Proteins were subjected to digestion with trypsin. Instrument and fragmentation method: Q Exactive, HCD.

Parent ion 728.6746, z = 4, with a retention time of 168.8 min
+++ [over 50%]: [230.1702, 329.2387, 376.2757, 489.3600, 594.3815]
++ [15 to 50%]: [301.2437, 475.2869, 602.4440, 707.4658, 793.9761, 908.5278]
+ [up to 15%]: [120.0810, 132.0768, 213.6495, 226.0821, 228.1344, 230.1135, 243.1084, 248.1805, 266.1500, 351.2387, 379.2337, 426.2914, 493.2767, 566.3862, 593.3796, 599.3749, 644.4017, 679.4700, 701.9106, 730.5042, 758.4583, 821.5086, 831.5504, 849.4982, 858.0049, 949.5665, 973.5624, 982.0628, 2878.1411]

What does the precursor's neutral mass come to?
A neutral mass of 2910.669 Da follows from (m/z − 1.00728) × 4.

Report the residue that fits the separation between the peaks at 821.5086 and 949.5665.
Delta = 128.0579; match: glutamine (Q) (residue mass 128.0586).

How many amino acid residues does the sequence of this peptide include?
The peptide has 22 residues.

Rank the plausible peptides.
(tmt)-VPPAINQFTQALDRQTATQLLK(tmt)
Certainty: firm

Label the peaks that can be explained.
| m/z | ion |
|---|---|
| 594.3815 | b4 |
| 329.2387 | b1 |
| 489.3600 | y2 |
| 376.2757 | y1 |
| 230.1702 | intact tag |
| 707.4658 | b5 |
| 602.4440 | y3 |
| 301.2437 | a1 |
| 908.5278 | y14(2+) |
| 793.9761 | y12(2+) |
| 821.5086 | b6 |
| 120.0810 | F immonium |
| 982.0628 | y15(2+) |
| 230.1135 | internal-TQ |
| 243.1084 | internal-NQ |
| 949.5665 | b7 |
| 644.4017 | y9(2+) |
| 858.0049 | y13(2+) |
| 831.5504 | y5 |
| 379.2337 | internal-PPAI |
| 266.1500 | internal-PPA |
| 228.1344 | internal-IN |
| 566.3862 | a4 |
| 679.4700 | a5 |
| 730.5042 | y4 |
| 493.2767 | internal-PPAIN |
| 758.4583 | y11(2+) |
| 849.4982 | y13-17(2+) |
| 426.2914 | b2 |
| 701.9106 | y10(2+) |

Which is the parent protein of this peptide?
Large ribosomal subunit protein eL8 (RPL7A, P62424), residues 76 to 97.

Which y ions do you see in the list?
y1, y2, y3, y4, y5, y9, y10, y11, y12, y13, y14 and y15.

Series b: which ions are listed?
b1, b2, b4, b5, b6 and b7.